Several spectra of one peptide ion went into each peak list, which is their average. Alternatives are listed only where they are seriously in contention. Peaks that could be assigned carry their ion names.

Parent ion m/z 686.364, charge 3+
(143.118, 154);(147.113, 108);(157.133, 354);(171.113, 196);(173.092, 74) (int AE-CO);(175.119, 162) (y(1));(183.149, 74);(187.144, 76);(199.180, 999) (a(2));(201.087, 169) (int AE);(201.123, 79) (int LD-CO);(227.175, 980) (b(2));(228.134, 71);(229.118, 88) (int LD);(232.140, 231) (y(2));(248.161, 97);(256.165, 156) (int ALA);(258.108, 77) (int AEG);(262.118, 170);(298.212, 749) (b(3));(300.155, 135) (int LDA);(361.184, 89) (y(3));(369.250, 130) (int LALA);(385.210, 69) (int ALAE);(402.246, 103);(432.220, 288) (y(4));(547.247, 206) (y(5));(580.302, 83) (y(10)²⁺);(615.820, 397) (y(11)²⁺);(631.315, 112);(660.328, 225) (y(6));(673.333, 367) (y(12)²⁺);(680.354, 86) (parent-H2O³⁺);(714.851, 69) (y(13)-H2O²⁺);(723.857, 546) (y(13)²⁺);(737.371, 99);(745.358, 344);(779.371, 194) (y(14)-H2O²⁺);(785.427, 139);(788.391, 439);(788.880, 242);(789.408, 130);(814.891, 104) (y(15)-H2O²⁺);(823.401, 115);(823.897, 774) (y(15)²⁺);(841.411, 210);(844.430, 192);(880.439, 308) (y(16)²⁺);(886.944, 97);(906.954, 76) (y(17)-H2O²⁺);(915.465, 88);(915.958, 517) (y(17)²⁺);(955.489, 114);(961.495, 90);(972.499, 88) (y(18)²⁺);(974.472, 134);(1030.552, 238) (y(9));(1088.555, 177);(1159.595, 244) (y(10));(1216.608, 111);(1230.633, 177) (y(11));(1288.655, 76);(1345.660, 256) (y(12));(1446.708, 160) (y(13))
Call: ILALAETN(deam)AELEKLDAEGR
P(correct): 99%
Mods: deamidation on N8
Formula: C88H149N23O33
Share of listed intensity explained: 69%
From protein: Phosphoadenosine 5'-phosphosulfate reductase (cysH, P17854)
Residues whose order the peaks leave open: A5-E6, L11-K13

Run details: Source organism: Escherichia coli. Fragmentation technique: HCD.